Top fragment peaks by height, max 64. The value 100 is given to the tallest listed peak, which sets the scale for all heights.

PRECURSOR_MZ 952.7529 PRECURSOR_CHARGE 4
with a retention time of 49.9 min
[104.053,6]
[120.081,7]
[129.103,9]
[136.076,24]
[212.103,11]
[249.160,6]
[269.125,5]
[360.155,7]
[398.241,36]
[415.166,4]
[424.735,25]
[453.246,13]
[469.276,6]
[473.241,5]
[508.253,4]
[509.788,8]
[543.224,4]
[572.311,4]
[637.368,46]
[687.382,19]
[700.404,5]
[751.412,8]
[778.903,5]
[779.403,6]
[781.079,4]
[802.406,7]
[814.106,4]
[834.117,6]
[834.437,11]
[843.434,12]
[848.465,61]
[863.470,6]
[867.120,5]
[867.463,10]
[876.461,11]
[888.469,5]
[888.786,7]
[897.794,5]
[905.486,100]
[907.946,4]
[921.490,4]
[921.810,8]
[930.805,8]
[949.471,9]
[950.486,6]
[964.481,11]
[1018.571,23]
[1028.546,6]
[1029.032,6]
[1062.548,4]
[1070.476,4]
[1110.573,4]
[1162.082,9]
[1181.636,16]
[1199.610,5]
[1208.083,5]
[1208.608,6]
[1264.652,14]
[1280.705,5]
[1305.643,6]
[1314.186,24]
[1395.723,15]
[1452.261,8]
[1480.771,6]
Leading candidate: MGPEQVEEVAKKMVEEIKPDFIVYIGPNPAAPGPK
P(correct): 99%
Other possibilities: none
Mods: none
Error: +5.2 ppm
Explained intensity: 79%
Backbone bonds with an ion: 17 of 34
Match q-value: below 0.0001
From protein: F420-dependent methylenetetrahydromethanopterin dehydrogenase (mtd, Q6M099)
Neutral mass: 3806.982 Da
Order not shown by the fragments: M1-E4, V6-A10, K11-V14, P19-F21, P29-A30, P32-K35
Assigned peaks: immonium M = 104.053, immonium F = 120.081, y1-H2O+ = 129.103, immonium Y = 136.076, PN internal = 212.103, GPN internal = 269.125, PDF internal = 360.155, y4+ = 398.241, b4+ = 415.166, y9++ = 424.735, y10++ = 453.246, y5+ = 469.276, PDFI internal = 473.241, y11++ = 509.788, b5+ = 543.224, PDFIV internal = 572.311, y7+ = 637.368, y8+ = 751.412, b14++ = 778.903, b14++ isotope = 779.403, b22+++ = 843.434, y9+ = 848.465, b23+++ = 876.461, y10-NH3+ = 888.469, y10+ = 905.486, b16++ = 907.946, b24+++ = 930.805, b17++ = 964.481, y11+ = 1018.571, b18++ = 1028.546, b10+ = 1070.476, y12+ = 1181.636, b21-NH3++ = 1199.610, b21++ = 1208.083, b22++ = 1264.652, y13+ = 1280.705, b23-NH3++ = 1305.643, b23++ = 1314.186, b24++ = 1395.723, b25++ = 1452.261, b26++ = 1480.771

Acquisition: Organisms in this study: Nitratidesulfovibrio vulgaris str. Hildenborough and Methanococcus maripaludis S2. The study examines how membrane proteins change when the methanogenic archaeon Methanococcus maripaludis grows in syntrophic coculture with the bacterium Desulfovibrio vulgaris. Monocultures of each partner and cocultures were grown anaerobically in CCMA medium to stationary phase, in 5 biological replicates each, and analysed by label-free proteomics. Experimental condition: treatment: monoculture; material: whole cells; medium: CCMA medium, anaerobic, 37 °C; time: stationary phase. Cleavage enzyme: trypsin. Run on Orbitrap Exploris 480, fragmented with HCD.